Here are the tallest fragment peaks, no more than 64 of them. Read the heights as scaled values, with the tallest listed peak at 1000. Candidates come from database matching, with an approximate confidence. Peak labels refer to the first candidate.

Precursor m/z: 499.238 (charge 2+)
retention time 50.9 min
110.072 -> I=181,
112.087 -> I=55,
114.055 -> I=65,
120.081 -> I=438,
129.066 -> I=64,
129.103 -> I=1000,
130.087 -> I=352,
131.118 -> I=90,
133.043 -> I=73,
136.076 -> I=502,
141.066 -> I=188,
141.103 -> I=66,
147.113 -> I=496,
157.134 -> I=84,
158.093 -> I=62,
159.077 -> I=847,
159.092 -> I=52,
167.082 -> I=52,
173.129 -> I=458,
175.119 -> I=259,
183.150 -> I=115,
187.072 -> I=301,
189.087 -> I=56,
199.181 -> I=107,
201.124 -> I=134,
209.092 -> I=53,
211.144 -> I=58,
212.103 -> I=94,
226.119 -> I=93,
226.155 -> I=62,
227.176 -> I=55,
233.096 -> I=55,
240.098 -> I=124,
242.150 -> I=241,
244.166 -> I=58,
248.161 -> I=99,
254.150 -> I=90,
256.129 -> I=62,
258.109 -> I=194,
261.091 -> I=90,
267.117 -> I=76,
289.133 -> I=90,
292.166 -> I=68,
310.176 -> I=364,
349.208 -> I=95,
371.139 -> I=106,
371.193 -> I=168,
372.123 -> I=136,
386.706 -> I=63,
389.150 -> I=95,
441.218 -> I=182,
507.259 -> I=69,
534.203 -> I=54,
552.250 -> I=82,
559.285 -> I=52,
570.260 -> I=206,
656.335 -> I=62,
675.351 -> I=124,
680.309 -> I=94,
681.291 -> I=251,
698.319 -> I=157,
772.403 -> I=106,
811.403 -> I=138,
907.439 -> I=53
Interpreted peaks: 147.113 [y1 +K], 310.176 [y2 +Y], 441.218 [y3 +M], 570.260 [y4 +E], 698.319 [y5 +Q], 811.403 [y6 +L], 187.072 [b2 +DA], 129.103 [y1-H2O], 130.087 [y1-NH3], 292.166 [y2-H2O], 552.250 [y4-H2O], 680.309 [y5-H2O], 681.291 [y5-NH3], 159.077 [a2], 371.139 [internal-QEM-H2O], 371.193 [internal-LQE], 389.150 [internal-QEM], 136.076 [Imm-Y]
Ranked matches:
1) DALQEMYK: 0.99
Mods: none; Elemental formula: C43H68N10O15S; Intensity explained: 52%; Bonds covered: 6 of 7; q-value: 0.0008; Source protein: 1-acyl-sn-glycerol-3-phosphate acyltransferase gamma (Agpat3, Q9D517)

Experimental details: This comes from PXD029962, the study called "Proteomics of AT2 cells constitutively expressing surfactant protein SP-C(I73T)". Organism(s): Mus musculus. Sample conditions: strain: C57BL/6J; material: isolated lung alveolar type 2 cells; genotype: Sftpc I73T knock-in (I73T/CreERT). The proteins underwent trypsin digestion. Spectra from Q Exactive HF, fragmentation method HCD.